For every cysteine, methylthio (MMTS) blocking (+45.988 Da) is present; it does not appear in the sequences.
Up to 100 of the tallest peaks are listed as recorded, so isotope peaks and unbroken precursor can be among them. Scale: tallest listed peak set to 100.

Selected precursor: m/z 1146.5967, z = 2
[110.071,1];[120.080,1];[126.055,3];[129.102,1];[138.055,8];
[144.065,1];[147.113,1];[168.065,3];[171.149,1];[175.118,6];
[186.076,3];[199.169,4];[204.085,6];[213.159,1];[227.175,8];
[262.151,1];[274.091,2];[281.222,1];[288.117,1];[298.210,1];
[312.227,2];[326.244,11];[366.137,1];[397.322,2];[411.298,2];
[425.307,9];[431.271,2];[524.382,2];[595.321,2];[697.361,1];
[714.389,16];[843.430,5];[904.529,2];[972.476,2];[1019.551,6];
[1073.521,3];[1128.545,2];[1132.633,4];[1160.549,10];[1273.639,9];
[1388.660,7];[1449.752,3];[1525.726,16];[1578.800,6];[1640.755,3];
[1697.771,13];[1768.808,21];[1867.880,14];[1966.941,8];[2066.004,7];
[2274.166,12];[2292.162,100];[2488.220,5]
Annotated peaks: {"175.118": "y1 +R", "431.271": "y3 +QK", "714.389": "y6 +PGE", "843.430": "y7 +E", "972.476": "y8 +E", "1073.521": "y9 +T", "1160.549": "y10 +S", "1273.639": "y11 +I", "1388.660": "y12 +D", "1525.726": "y13 +H", "1640.755": "y14 +D", "1697.771": "y15 +G", "1768.808": "y16 +A", "1867.880": "y17 +V", "1966.941": "y18 +V", "2066.004": "y19 +V", "227.175": "b2 +LL", "326.244": "b3 +V", "425.307": "b4 +V", "524.382": "b5 +V", "904.529": "b9", "1019.551": "b10 +D", "1132.633": "b11 +I", "1449.752": "b14 +STE", "1578.800": "b15 +E", "697.361": "y6-NH3", "213.159": "internal LV", "298.210": "internal VVV", "312.227": "internal LVV", "411.298": "internal LVVV", "110.071": "imm. H"}
Leading candidate: LLVVVAGDHDISTEEPGEQKR
Posterior probability: 0.99
Modified residues: none
Molecular formula: C98H162N28O35
Theoretical neutral mass: 2291.1757 Da
Intensity explained: 56%
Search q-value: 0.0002
Measured neutral mass: 2291.179 Da
Order not fixed by the main ion series: P16-E18, Q19-K20

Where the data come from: Material from Acipenser baerii was analysed. Recorded for this sample: material: seminal plasma; treatment: LH-RH injection. Proteolysis was carried out with trypsin. The instrument was Orbitrap Exploris 480.